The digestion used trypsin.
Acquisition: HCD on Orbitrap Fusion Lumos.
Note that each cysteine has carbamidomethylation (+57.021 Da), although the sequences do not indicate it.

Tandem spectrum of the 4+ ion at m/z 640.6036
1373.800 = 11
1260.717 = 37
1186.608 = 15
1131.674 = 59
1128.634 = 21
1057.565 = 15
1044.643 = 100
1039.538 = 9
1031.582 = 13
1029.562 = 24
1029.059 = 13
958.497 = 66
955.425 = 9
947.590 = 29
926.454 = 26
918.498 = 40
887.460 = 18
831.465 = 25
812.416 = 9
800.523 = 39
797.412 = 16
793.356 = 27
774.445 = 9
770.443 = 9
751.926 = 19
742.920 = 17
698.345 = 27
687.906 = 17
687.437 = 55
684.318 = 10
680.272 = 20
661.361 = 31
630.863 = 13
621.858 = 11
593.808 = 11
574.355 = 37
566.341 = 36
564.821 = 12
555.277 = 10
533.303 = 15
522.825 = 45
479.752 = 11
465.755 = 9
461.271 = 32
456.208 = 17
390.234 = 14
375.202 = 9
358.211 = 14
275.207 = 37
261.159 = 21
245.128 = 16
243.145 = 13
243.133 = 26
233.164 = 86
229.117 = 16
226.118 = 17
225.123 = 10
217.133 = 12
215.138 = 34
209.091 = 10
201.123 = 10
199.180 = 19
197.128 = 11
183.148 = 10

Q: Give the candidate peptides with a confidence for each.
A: FINKPETGAVELESPFILLADKK
Certainty: very strong

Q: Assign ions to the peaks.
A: 201.123 (internal-VE-CO) | 215.138 (internal-EL-CO) | 217.133 (internal-PF-CO) | 225.123 (internal-EL-H2O) | 229.117 (internal-VE) | 233.164 (a2) | 243.133 (internal-EL) | 243.145 (internal-NK) | 245.128 (internal-PF) | 261.159 (b2) | 275.207 (y2) | 358.211 (internal-PFI) | 375.202 (b3) | 390.234 (y3) | 456.208 (internal-PETGA) | 461.271 (y4) | 479.752 (b9++) | 522.825 (y9++) | 555.277 (internal-PETGAV) | 566.341 (y10++) | 574.355 (y5) | 593.808 (b11++) | 621.858 (y11-H2O++) | 630.863 (y11++) | 687.437 (y6) | 742.920 (y13-H2O++) | 751.926 (y13++) | 800.523 (y7) | 887.460 (b8) | 947.590 (y8) | 958.497 (b9) | 1029.059 (y19++) | 1029.562 (y19++ isotope) | 1044.643 (y9) | 1057.565 (b10) | 1131.674 (y10) | 1186.608 (b11) | 1260.717 (y11) | 1373.800 (y12)

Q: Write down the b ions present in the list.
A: b2, b3, b8, b9, b10 and b11.

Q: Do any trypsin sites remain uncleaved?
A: Uncut after K22; total 1.